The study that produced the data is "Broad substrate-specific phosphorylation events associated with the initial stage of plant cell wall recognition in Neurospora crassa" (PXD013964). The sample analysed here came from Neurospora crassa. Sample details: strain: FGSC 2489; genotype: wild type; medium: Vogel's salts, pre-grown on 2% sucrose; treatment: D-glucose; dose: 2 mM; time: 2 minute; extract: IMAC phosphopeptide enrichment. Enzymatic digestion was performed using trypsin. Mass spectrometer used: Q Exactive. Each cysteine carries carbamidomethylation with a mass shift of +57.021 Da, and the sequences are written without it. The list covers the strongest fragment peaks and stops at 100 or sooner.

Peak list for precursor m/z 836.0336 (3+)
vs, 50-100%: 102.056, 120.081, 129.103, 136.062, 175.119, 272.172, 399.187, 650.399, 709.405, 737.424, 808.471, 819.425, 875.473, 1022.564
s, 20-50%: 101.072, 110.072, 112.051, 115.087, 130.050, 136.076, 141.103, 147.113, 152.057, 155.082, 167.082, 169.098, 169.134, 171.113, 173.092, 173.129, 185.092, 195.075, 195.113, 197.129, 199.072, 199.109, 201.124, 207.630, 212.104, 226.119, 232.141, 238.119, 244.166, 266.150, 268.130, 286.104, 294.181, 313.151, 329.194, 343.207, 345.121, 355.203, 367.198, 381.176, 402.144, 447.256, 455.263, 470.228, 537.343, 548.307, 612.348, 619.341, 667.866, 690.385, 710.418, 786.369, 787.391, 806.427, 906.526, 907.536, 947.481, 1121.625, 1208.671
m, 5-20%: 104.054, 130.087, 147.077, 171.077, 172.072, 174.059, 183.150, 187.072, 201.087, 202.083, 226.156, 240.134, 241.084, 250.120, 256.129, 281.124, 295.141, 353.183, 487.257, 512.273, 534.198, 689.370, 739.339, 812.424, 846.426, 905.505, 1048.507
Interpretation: KLQAEEY(+79.97)GEEDSEVEAATSNVK
Reliability: 70%
Other possibilities: KLQAEEYGEEDS(+79.97)EVEAATSNVK (20%)
Protein's organism: Neurospora crassa
Measured neutral mass: 2505.079 Da
Matched peaks, taking the likeliest candidate: 147.113 [y1] | 447.256 [y4] | 548.307 [y5] | 619.341 [y6] | 690.385 [y7] | 819.425 [y8] | 129.103 [y1-18] | 130.087 [y1-17] | 101.072 [Imm-Q] | 102.056 [Imm-E] | 136.076 [Imm-Y]